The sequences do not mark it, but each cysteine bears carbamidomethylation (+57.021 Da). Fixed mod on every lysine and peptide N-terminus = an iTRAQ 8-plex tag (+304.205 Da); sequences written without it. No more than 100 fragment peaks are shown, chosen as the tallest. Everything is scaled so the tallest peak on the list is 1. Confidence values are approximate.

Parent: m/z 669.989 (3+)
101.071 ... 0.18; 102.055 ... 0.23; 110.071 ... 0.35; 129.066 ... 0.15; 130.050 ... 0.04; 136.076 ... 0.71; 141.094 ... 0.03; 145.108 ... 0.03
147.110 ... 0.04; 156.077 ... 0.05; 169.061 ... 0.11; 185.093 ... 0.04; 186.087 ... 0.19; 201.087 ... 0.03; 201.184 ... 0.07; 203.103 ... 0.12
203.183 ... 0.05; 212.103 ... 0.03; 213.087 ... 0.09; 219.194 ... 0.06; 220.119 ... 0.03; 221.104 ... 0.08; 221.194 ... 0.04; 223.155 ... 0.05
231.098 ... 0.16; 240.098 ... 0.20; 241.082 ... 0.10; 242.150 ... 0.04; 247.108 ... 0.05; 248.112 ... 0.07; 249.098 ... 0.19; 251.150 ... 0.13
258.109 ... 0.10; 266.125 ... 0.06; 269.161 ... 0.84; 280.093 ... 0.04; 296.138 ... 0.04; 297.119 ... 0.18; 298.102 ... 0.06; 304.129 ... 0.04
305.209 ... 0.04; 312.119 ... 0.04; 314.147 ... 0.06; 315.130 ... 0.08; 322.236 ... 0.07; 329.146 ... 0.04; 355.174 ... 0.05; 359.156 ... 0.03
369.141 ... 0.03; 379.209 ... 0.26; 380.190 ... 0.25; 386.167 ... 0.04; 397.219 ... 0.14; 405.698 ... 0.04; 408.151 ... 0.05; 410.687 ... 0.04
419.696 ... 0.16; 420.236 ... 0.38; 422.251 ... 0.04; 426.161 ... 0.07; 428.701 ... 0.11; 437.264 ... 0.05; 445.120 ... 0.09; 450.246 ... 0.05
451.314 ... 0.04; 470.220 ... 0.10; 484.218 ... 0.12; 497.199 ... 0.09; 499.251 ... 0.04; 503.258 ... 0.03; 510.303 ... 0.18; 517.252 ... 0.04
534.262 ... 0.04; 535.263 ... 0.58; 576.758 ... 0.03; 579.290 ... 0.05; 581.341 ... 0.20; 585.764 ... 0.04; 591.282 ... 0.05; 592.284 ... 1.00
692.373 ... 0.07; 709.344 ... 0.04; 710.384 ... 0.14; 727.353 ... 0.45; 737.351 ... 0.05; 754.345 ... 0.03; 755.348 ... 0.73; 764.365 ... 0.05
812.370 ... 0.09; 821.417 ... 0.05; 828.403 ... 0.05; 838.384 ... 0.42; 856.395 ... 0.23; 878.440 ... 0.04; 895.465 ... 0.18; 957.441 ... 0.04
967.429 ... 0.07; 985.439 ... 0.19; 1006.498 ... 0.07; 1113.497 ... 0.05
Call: DDGYTEQGQEALQHL (near certain, 99%)
Molecular formula: C78[13C]7H130N23[15N]O32 | Calculated mass: 2006.9488 Da | Protein: RILP-like protein 1 (Rilpl1, D3ZUQ0) | Protein positions: 392-406 | Order taken from the database: G8-Q9, H14-L15
Fragment annotation: 269.161 (y2 +HL) | 397.219 (y3 +Q) | 510.303 (y4 +L) | 581.341 (y5 +A) | 710.384 (y6 +E) | 895.465 (y8 +GQ) | 737.351 (y13²⁺) | 420.236 (b1 +D) | 535.263 (b2 +D) | 592.284 (b3 +G) | 755.348 (b4 +Y) | 856.395 (b5 +T) | 985.439 (b6 +E) | 1113.497 (b7 +Q) | 251.150 (y2-H2O) | 379.209 (y3-H2O) | 380.190 (y3-NH3) | 692.373 (y6-H2O) | 821.417 (y7-NH3) | 878.440 (y8-NH3) | 1006.498 (y9-NH3) | 503.258 (y9-H2O²⁺) | 517.252 (b2-H2O) | 838.384 (b5-H2O) | 967.429 (b6-H2O) | 727.353 (a4) | 828.403 (a5) | 957.441 (a6) | 186.087 (int(QG)) | 201.087 (int(EA)) | 203.103 (int(TE-CO)) | 213.087 (int(TE-H2O)) | 231.098 (int(TE)) | 240.098 (int(EQ-H2O)) | 242.150 (int(LQ)) | 258.109 (int(EQ)) | 266.125 (int(QH)) | 297.119 (int(EQG-H2O)) | 314.147 (int(QGQ)) | 315.130 (int(EQG)) | 329.146 (int(QEA)) | 359.156 (int(TEQ)) | 386.167 (int(GQEA)) | 450.246 (int(ALQH)) | 101.071 (immonium Q) | 102.055 (immonium E) | 110.071 (immonium H) | 136.076 (immonium Y) | 305.209 (intact tag)

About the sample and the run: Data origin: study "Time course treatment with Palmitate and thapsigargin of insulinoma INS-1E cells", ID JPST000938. Source organism: Rattus rattus. Experimental condition: material: INS-1E insulinoma cells; strain: INS-1E. The enzyme used for digestion was trypsin. The peptide ions were fragmented by HCD; the mass spectrometer was LTQ Orbitrap Velos.